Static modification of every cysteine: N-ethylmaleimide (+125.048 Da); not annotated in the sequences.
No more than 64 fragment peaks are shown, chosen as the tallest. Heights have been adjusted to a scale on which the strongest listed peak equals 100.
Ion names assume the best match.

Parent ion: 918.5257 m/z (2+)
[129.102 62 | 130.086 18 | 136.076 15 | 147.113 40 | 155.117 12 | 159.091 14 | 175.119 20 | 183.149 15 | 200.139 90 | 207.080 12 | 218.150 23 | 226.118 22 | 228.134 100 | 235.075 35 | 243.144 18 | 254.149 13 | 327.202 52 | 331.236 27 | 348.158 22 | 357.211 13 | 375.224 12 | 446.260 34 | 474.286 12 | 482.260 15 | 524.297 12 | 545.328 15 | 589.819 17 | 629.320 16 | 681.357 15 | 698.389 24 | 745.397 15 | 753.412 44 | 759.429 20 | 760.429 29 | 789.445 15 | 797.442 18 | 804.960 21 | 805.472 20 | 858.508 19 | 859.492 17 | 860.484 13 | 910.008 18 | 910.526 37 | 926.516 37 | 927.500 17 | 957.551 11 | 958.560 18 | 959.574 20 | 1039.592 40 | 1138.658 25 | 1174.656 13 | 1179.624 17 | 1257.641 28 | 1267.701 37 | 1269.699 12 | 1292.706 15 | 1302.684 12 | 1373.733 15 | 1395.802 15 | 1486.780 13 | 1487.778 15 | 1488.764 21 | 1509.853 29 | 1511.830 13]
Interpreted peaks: 228.13 = b(2), 200.14 = a(2), 129.10 = y(1)-H2O, 327.20 = b(3), 753.41 = b(13)²⁺, 1039.59 = y(9), 147.11 = y(1), 910.53 = b(8), 926.52 = y(8), 1267.70 = y(11), 446.26 = y(4), 1509.85 = y(13), 331.24 = y(3), 1138.66 = y(10), 698.39 = b(6), 218.15 = y(2), 804.96 = y(14)²⁺, 1488.76 = b(13)-NH3, 243.14 = internal NK, 910.01 = precursor-NH3²⁺, 797.44 = b(7), 130.09 = y(1)-NH3, 589.82 = b(10)²⁺, 681.36 = b(6)-NH3, 789.45 = y(7), 1487.78 = b(13)-H2O, 1395.80 = y(12), 545.33 = y(5), 357.21 = internal KEV, 524.30 = b(9)²⁺
Putative peptide: NLVNKEVLHMLVDLAK
Probability: 0.99
Mods: none
Elemental formula: C82H142N22O23S
Calculated mass: 1835.0339 Da
Precursor error: +1.6 ppm
Explained intensity: 62%
Backbone bonds with an ion: 14 of 15
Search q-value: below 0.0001
Protein match: Glucose-6-phosphate isomerase (Gpi, Q6P6V0)
Location: 58-73
Protein's organism: Rattus norvegicus
Neutral mass: 1835.037 Da

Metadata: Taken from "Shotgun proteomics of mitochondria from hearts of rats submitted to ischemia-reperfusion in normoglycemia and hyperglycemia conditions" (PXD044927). Species sampled: Rattus norvegicus. Recorded for this sample: material: cardiac mitochondria; treatment: ex vivo ischemia-reperfusion; medium: hyperglycemic Krebs-Henseleit buffer. Peptides were generated by digestion with trypsin. The data come from Q Exactive HF.